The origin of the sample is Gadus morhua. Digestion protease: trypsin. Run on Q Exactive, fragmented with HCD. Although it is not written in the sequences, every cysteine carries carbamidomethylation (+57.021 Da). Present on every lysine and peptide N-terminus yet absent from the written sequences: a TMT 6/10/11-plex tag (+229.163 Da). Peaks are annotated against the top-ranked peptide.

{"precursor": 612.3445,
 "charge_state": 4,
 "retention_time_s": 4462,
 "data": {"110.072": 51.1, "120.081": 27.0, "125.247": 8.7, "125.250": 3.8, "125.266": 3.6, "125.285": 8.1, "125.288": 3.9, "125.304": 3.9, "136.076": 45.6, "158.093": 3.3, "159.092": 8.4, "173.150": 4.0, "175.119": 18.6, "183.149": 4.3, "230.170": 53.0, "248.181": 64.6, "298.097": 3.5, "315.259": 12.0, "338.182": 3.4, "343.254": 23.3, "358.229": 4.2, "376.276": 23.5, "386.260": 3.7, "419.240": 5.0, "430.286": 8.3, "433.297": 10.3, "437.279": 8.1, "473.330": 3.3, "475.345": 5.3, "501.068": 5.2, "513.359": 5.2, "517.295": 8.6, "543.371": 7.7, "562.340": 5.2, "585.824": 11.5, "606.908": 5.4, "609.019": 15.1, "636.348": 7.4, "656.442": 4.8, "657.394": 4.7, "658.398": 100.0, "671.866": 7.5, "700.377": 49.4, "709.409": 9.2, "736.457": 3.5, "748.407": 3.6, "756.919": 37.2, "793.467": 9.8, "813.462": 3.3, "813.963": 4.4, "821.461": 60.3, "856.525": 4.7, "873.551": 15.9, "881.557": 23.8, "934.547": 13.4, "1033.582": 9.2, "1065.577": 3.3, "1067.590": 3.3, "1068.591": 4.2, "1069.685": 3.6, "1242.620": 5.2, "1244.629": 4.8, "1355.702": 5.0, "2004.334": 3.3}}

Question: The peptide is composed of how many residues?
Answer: Peptide length = 17 residues.

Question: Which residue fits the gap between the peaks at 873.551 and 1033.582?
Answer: The separation is 160.031, consistent with cysteine (C) with carbamidomethylation at residue mass 160.031.

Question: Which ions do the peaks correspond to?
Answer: immonium H (110.072), immonium F (120.081), immonium Y (136.076), y1-NH3 (158.093), y1 (175.119), intact tag (230.170), int(HC) (298.097), a1 (315.259), b1 (343.254), y3 (419.240), b2 (430.286), y5^2 (437.279), y6^2 (517.295), b3 (543.371), y7^2 (585.824), y8^2 (636.348), b4 (658.398), y9^2 (671.866), y10^2 (700.377), y11-NH3^2 (748.407), y11^2 (756.919), a5 (793.467), y12^2 (813.462), y12^2 iso1 (813.963), b5 (821.461), y5-NH3 (856.525), y5 (873.551), b6 (934.547), y6 (1033.582)

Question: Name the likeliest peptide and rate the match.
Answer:
1) LSLDYILGATHCPKPFR | 0.90

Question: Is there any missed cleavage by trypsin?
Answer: No, none.

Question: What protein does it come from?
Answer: Uncharacterized protein (A0A8C5AD05), residues 548 to 564; number of other genes with the same peptide: 7.

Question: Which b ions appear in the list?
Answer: b1, b2, b3, b4, b5 and b6.